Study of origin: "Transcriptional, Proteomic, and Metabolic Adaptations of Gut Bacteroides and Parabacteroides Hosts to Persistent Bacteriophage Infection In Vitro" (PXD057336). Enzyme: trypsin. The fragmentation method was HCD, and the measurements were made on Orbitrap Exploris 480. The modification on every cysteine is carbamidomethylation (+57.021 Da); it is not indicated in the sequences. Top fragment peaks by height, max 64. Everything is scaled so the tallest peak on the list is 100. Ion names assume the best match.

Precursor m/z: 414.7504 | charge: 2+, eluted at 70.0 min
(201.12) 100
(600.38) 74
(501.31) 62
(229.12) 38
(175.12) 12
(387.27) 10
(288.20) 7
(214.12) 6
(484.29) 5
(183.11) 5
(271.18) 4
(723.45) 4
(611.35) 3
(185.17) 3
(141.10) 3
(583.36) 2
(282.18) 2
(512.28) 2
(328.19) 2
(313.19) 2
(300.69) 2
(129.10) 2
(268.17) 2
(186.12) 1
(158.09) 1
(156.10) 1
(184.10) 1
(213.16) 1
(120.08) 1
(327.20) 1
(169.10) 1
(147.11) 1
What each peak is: y1-NH3 (158.09), y1 (175.12), internal LV-CO (185.17), internal VN-CO (186.12), a2 (201.12), internal LV (213.16), internal VN (214.12), b2 (229.12), y2-NH3 (271.18), y2 (288.20), y5²⁺ (300.69), internal VNV (313.19), internal LVN (327.20), b3 (328.19), y3 (387.27), y4-NH3 (484.29), y4 (501.31), y5-NH3 (583.36), y5 (600.38)
Putative peptide: DLVNVLR, 0.99
Modifications: none; Molecular formula: C36H65N11O11; Precursor mass error: -0.3 ppm; Share of listed intensity explained: 92%; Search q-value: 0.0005; Neutral mass: 827.486 Da; Order not shown by the fragments: D1-L2